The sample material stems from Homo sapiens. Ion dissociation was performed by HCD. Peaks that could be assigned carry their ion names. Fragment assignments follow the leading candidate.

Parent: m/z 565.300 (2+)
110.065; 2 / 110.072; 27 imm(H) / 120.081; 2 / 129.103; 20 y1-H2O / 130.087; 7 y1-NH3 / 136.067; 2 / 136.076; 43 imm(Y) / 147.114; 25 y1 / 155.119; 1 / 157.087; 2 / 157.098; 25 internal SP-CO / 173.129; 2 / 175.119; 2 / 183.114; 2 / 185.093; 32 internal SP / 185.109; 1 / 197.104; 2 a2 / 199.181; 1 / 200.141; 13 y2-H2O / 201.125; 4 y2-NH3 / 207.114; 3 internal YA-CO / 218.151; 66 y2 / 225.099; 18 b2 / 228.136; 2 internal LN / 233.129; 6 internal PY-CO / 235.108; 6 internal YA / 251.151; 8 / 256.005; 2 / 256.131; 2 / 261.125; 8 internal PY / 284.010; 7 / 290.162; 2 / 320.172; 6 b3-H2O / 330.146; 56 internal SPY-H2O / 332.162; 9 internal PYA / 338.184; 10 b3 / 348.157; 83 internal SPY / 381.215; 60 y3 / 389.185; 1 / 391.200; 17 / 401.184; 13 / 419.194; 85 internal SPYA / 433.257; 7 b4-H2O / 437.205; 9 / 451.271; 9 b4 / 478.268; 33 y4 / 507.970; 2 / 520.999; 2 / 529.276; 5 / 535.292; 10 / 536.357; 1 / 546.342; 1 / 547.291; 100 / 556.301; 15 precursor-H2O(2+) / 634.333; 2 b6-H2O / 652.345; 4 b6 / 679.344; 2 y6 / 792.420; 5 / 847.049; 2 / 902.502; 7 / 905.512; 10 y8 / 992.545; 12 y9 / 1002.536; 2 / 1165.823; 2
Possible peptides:
- HSILNSPYAK (prob. 90%)
Formula: C51H80N14O15; Calculated mass: 1128.5928 Da; Intensity explained: 77%; Bonds covered: 8 of 9